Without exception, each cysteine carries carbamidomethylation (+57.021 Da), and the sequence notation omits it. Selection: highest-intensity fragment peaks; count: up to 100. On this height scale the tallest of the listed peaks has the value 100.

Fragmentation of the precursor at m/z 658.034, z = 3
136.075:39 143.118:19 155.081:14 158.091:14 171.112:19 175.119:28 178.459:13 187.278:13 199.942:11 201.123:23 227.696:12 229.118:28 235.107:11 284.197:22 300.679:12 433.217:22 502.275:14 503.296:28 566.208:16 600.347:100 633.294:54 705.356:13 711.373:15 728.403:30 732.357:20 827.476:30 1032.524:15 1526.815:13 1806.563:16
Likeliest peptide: EVKLVEYGGGLVQPGASLR, probability 0.90
Modified residues: none | Molecular formula: C88H146N24O27 | Intensity explained: 64% | Backbone bonds with an ion: 8 of 18 | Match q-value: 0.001 | Specificity: one end was not made by the enzyme
Fragment matches: y1+ 175.119, y5+ 503.296, y6+ 600.347, y6++ 300.679, y7+ 728.403, y8+ 827.476, b2+ 229.118, b10+ 1032.524, b15+ 1526.815, y1-NH3+ 158.091, y7-NH3+ 711.373, a2+ 201.123, internal GL-CO 143.118, internal PG 155.081, internal GL 171.112, immonium Y 136.075

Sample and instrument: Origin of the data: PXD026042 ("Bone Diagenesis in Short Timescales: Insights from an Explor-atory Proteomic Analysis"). The biological source of the sample is Rattus rattus. The peptides result from digestion with trypsin. Acquired on Q Exactive HF.